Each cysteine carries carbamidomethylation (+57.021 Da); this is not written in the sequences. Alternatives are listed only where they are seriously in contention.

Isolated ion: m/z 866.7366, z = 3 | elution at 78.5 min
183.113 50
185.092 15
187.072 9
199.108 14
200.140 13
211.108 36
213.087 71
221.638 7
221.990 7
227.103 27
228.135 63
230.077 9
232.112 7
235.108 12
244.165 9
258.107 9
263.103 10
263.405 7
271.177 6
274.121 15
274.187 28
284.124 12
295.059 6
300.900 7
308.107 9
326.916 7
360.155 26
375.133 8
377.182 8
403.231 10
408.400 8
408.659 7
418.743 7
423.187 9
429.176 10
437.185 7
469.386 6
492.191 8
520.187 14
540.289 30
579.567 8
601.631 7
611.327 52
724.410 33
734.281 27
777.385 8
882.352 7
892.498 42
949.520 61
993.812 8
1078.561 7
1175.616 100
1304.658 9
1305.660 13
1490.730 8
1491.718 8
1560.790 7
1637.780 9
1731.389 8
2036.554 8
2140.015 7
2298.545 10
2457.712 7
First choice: LNPDFCVDFGEEPEGPALAHEVR (prob. 99%)
Modified residues: only the fixed ones
Calculated mass: 2597.1857 Da
Bond coverage: 13 of 22
Neutral mass: 2597.188 Da
Stretches of unproven order: L1-N2, P3-D8, G10-E11, P16-A17, V22-R23
Annotation:
185.092,PD-CO internal
187.072,GE internal
199.108,EP-CO internal
200.140,a2
211.108,b2-NH3
213.087,PD internal
227.103,EP internal
228.135,b2
235.108,DF-CO internal
263.103,DF internal
274.187,y2
284.124,PEG internal
308.107,FC internal
360.155,PDF internal
375.133,CVD internal
403.231,y3
423.187,b4-NH3
520.187,PDFC internal
540.289,y4
611.327,y5
724.410,y6
734.281,PDFCVD internal
892.498,y8
949.520,y9
1078.561,y10
1175.616,y11
1304.658,y12
1305.660,y12 iso1
1490.730,y14
1637.780,y15

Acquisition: Enzymatic digestion was performed using trypsin. The mass spectrometer used for acquisition was Q Exactive.